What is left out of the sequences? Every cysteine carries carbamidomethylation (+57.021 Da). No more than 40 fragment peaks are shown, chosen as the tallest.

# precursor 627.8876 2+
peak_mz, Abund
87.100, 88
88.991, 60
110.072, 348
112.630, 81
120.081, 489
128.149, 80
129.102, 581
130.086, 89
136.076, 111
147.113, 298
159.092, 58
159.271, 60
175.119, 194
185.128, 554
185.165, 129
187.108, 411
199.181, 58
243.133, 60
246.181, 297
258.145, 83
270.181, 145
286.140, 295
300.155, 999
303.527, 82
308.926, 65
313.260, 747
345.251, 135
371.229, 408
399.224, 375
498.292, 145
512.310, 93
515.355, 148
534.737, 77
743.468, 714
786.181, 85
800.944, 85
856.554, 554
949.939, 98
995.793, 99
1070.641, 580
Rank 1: LADVLDLGLVVK
Match confidence: confident, 99%
Modifications: none
Molecular formula: C58H103N13O17
Theoretical neutral mass: 1253.7595 Da
Mass error: +0.9 ppm
Backbone bonds with an ion: 8 of 11
Protein's organism: Schistosoma mansoni
Order taken from the database: L1-A2, D6-L7, G8-L9
Identified fragments:
mz,ion
300.155,b3
743.468,y7
129.102,y1-H2O
1070.641,y10
185.128,b2
856.554,y8
371.229,a4
399.224,b4
147.113,y1
246.181,y2
286.140,int ADV
515.355,y5
270.181,int GLV
345.251,y3
512.310,b5
130.086,y1-NH3

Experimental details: Sample from Schistosoma mansoni. Sample details: material: esophageal fragment; time: adult, 45 days after mouse infection. Proteolysis: trypsin.